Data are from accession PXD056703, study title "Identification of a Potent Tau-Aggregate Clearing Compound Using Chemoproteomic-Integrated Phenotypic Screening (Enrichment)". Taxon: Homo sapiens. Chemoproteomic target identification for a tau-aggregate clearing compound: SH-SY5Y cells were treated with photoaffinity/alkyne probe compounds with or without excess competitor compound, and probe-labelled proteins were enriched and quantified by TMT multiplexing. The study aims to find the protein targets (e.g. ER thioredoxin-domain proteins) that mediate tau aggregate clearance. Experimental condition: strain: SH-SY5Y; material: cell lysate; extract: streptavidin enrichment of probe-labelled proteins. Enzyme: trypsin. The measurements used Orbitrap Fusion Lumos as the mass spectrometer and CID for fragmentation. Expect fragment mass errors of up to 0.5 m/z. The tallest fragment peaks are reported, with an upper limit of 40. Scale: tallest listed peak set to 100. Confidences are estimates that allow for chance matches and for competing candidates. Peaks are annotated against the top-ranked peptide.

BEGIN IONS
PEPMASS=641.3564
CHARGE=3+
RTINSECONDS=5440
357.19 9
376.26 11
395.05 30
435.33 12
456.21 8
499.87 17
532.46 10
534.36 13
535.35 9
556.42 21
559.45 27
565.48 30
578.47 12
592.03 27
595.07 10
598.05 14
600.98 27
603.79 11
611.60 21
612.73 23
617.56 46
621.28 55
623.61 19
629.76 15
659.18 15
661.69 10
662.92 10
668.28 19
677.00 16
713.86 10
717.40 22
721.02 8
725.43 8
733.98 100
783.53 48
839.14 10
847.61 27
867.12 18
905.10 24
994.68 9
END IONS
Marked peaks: y1 +K[TMT6plex] 376.26, y5²⁺ 435.33, y6²⁺ +E 499.87, y7²⁺ +L 556.42, y8²⁺ +L 612.73, y9²⁺ +Q 677.00, y10²⁺ +N 733.98, y11²⁺ +V 783.53, y12²⁺ +Q 847.61, y12³⁺ 565.48, y13²⁺ +D 905.10, b3 +IDQ 357.19, b4 +V 456.21
Candidate peptides:
  IDQVNQLLELDHQK[TMT6plex] | 0.99
PTMs: a TMT 6/10/11-plex tag on K14 | Calculated monoisotopic mass: 1921.0472 Da | Precursor mass error: +0.1 ppm | Intensity explained: 42% | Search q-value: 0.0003 | Protein: COP9 signalosome complex subunit 2 (COPS2, P61201) | Location: 402-415 | Protein's organism: Homo sapiens | Observed mass: 1921.047 Da | Residues the ladder does not order: L10-Q13